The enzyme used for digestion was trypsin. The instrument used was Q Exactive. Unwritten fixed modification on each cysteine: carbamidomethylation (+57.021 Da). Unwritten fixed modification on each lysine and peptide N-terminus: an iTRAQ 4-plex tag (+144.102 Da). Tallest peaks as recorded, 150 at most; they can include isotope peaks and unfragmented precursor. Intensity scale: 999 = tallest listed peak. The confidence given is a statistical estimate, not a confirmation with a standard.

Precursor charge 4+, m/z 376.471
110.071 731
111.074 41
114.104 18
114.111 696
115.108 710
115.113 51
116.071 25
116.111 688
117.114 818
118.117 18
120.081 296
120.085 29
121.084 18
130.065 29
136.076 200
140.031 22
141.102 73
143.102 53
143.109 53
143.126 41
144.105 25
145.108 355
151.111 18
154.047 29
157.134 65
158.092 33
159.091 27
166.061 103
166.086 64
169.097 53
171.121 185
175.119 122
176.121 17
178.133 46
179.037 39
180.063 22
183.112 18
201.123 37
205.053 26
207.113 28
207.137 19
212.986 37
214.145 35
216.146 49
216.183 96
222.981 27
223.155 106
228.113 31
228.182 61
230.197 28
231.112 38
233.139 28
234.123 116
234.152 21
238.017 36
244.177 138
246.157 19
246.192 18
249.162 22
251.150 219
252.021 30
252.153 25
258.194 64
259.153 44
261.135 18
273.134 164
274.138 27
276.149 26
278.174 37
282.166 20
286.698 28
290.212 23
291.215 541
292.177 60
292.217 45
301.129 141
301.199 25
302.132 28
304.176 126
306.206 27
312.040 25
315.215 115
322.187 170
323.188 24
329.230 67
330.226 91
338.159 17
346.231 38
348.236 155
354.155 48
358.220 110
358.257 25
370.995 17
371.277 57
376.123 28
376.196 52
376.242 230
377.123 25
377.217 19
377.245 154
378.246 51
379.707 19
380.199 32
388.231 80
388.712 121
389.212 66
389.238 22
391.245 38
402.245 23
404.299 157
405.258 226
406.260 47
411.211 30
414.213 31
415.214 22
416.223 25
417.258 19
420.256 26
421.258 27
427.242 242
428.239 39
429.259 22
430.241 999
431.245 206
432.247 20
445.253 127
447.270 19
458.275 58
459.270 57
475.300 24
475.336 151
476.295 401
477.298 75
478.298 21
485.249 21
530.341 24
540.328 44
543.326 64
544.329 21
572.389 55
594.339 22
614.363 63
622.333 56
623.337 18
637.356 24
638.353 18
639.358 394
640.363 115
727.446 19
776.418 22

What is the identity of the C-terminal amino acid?
Lysine (K)

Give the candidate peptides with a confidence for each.
* VADIALHYANK | 0.99

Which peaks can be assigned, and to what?
110.071 H immonium, 111.074 H immonium isotope, 114.104 reporter ion, 114.111 reporter ion, 115.108 reporter ion, 115.113 reporter ion, 116.111 reporter ion, 117.114 reporter ion, 118.117 reporter ion isotope, 136.076 Y immonium, 145.108 cleaved tag, 216.183 a1, 223.155 internal LH-CO, 244.177 b1, 251.150 internal LH, 252.153 internal LH isotope, 273.134 internal HY-CO, 274.138 internal HY-CO isotope, 291.215 y1, 292.217 y1 isotope, 301.129 internal HY, 302.132 internal HY isotope, 315.215 b2, 322.187 internal ALH, 323.188 internal ALH isotope, 380.199 y5-NH3^2, 388.231 y2-NH3, 388.712 y5^2, 389.212 y5^2 isotope, 389.238 y2-NH3 isotope, 402.245 a3, 405.258 y2, 406.260 y2 isotope, 414.213 internal LHY, 430.241 b3, 431.245 b3 isotope, 432.247 b3 2nd isotope, 445.253 y6^2, 459.270 y3-NH3, 476.295 y3, 477.298 y3 isotope, 478.298 y3 2nd isotope, 485.249 internal ALHY, 543.326 b4, 544.329 b4 isotope, 614.363 b5, 622.333 y4-NH3, 623.337 y4-NH3 isotope, 639.358 y4, 640.363 y4 isotope, 727.446 b6, 776.418 y5

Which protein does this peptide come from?
T-complex protein 1 subunit theta (Cct8, P42932), residues 297 to 307 (not unique: other genes encoding it, 1).

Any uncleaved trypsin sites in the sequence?
There are none.

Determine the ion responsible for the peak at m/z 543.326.
Identity of m/z 543.326: b4 - the first 4 residues (VADI), charge 1+.